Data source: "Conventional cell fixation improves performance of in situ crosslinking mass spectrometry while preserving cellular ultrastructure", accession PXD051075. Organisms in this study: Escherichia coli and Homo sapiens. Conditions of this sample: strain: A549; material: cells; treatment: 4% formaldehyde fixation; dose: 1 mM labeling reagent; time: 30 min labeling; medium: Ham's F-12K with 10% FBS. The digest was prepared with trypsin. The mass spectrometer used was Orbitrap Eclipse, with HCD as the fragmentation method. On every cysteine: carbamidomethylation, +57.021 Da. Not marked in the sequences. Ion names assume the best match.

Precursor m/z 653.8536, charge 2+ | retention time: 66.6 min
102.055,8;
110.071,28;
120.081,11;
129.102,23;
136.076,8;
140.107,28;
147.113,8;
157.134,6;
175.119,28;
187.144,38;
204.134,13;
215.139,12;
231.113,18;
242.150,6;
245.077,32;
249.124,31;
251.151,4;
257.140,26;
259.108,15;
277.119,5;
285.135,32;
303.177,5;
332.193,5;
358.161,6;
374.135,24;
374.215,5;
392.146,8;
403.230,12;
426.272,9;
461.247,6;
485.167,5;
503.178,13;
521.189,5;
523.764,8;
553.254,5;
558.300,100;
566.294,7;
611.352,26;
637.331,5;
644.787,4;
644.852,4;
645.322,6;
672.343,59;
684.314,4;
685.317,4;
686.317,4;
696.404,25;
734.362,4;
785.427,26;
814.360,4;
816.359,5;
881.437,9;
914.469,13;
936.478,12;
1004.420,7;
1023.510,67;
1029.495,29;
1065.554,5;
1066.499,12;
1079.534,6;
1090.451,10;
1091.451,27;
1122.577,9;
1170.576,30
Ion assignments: 147.113: y1 +K, 204.134: y2 +G, 332.193: y3 +Q, 403.230: y4 +A, 566.294: y5 +Y, 881.437: y8 +DSL, 1065.554: y9 +K(prop), 1122.577: y10 +G, 242.150: b2 +K(prop)G, 426.272: b3 +K(prop), 129.102: y1-H2O, 157.134: a1, 644.852: precursor-H2O++, 136.076: imm(Y)
Top hit: K(prop)GK(prop)DSLYAQGK - 40%; alternatively something else - 60%
Measured neutral mass: 1305.693 Da